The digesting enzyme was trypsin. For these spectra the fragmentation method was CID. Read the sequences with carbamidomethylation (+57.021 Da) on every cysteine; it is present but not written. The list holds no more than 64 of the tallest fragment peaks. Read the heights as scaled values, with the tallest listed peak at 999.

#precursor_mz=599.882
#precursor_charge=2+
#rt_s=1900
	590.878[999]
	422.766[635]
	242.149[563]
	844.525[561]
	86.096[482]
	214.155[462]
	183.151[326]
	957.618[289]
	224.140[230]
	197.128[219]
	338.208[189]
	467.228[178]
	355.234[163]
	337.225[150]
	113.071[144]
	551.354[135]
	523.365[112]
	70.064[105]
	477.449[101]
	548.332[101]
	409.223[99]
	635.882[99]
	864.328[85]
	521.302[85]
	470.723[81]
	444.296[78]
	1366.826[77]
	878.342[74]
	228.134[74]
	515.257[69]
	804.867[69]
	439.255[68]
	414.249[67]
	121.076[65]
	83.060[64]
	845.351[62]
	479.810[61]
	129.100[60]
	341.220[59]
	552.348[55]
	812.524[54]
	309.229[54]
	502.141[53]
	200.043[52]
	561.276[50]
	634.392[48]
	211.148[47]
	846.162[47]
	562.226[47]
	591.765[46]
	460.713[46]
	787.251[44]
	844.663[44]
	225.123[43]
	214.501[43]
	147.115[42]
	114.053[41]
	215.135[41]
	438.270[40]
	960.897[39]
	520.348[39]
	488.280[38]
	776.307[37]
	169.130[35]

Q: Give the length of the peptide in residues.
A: Residue count: 10.

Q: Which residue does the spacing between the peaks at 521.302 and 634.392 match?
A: The observed gap, 113.090, agrees with the residue mass of leucine or isoleucine (L/I), 113.084.

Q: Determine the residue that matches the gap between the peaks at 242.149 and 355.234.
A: A difference of 113.085 is observed; it matches leucine or isoleucine (L/I), residue mass 113.084.

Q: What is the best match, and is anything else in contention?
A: QILPILNIFK
Confidence in the match: secure, 99%

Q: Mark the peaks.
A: 70.06 is immonium P; 86.10 is immonium L/I; 147.12 is y1; 214.16 is a2; 224.14 is b2-H2O; 225.12 is b2-NH3; 228.13 is int(LN); 242.15 is b2; 337.23 is b3-H2O; 338.21 is b3-NH3; 341.22 is int(ILN); 355.23 is b3; 414.25 is y7-NH3²⁺; 422.77 is y7²⁺; 438.27 is int(PILN); 521.30 is y4; 551.35 is int(PILNI); 590.88 is p-H2O²⁺; 634.39 is y5; 844.53 is y7; 957.62 is y8

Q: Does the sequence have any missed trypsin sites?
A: Zero missed sites.

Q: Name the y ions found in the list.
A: y1, y4, y5, y7 and y8.